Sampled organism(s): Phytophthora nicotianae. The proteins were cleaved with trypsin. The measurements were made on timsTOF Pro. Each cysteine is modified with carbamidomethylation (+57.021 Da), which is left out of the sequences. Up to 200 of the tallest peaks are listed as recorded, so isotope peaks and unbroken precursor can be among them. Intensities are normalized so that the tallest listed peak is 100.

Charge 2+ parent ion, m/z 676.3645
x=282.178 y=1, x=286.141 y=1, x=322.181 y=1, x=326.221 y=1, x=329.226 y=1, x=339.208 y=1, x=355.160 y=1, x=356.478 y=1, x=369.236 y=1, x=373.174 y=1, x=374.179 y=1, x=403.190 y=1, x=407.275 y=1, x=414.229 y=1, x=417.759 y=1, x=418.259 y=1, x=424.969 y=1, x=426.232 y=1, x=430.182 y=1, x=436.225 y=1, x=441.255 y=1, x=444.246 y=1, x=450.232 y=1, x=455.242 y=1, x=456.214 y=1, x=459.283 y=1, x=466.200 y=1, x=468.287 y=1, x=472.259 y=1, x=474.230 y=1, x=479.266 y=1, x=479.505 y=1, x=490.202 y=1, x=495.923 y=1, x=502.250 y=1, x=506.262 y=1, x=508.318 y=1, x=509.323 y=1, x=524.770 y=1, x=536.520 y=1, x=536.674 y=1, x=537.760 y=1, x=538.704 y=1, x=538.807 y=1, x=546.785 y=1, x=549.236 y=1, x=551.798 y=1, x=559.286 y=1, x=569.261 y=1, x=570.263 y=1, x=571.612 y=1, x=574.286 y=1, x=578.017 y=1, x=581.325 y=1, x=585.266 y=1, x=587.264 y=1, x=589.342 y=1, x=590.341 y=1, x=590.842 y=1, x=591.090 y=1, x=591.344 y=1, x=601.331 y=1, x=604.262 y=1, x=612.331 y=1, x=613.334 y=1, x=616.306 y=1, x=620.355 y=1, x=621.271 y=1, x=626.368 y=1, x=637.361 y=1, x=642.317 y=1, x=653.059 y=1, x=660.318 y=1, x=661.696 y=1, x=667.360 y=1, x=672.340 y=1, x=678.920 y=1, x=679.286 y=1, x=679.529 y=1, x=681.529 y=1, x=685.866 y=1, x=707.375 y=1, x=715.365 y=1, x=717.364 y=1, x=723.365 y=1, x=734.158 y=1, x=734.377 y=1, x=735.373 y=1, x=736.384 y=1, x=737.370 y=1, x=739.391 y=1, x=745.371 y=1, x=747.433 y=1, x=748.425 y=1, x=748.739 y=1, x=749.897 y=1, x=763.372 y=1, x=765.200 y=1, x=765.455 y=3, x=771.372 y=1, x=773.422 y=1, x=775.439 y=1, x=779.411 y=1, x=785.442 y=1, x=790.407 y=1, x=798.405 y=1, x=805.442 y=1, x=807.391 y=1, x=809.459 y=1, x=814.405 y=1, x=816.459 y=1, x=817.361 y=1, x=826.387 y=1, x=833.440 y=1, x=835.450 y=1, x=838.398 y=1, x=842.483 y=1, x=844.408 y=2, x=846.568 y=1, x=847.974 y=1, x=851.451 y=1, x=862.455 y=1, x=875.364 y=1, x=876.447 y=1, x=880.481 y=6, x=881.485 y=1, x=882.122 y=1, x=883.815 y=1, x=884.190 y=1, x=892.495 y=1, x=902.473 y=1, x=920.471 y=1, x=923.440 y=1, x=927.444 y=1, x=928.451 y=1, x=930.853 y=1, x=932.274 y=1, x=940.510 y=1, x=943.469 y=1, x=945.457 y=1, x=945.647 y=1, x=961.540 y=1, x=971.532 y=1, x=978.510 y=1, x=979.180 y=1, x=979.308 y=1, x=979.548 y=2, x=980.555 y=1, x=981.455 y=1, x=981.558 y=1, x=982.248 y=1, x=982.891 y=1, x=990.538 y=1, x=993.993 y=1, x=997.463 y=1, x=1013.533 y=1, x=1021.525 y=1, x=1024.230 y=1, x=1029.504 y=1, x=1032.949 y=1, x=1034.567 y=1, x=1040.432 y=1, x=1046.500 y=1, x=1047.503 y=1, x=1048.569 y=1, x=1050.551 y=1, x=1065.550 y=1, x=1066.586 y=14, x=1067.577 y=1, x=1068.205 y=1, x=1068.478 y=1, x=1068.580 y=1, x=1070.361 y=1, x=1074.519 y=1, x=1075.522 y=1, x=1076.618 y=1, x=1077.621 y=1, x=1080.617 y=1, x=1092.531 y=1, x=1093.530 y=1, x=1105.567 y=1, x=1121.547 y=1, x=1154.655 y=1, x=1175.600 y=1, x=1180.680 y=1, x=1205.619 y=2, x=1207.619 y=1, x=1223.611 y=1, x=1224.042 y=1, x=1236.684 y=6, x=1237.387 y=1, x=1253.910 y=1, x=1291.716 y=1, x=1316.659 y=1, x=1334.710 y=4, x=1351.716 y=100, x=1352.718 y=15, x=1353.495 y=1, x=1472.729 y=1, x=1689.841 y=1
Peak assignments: {"508.318": "y4", "637.361": "y5", "765.455": "y6", "880.481": "y7", "979.548": "y8", "1066.586": "y9", "590.341": "y10^2+", "1236.684": "y11", "286.141": "b3", "373.174": "b4", "587.264": "b6", "715.365": "b7", "844.408": "b8", "945.457": "b9", "1092.531": "b10", "1205.619": "b11", "748.425": "y6-17", "961.540": "y8-18", "1048.569": "y9-18", "581.325": "y10-18^2+", "355.160": "b4-18", "569.261": "b6-18", "927.444": "b9-18", "1074.519": "b10-18", "537.760": "b10-18^2+", "667.360": "precursor-18^2+", "1351.716": "precursor", "506.262": "internal KETF", "374.179": "b4 iso1", "509.323": "y4 iso1", "590.842": "y10^2+ iso1", "881.485": "y7 iso1", "980.555": "y8 iso1", "981.558": "y8 iso2", "1075.522": "b10-18 iso1", "1352.718": "precursor iso1"}
Peptide candidates:
  DGISVDKETFLK, 99%
Formula: C60H98N14O21 | Monoisotopic mass: 1350.7031 Da | Explained intensity: 81% | Bonds covered: 11 of 11 | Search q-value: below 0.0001 | Stretches of unproven order: none